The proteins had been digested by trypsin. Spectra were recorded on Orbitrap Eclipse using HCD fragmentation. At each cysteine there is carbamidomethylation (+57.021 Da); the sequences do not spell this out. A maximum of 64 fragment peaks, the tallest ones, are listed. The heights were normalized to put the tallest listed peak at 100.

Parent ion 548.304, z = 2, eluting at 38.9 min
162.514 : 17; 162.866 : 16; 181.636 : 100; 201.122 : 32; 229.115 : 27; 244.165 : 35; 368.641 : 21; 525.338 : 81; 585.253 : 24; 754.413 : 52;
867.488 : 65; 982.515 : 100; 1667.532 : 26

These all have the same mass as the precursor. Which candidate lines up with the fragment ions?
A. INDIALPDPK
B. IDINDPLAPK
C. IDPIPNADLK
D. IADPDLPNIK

Answer: B
Matches (b and y ions) = 2 for A, 6 for B, 3 for C and 1 for D.

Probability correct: 0.99
Peak annotations: y_2 (244.165); y_5 (525.338); y_7 (754.413); y_8 (867.488); y_9 (982.515); b_2 (229.115); a_2 (201.122)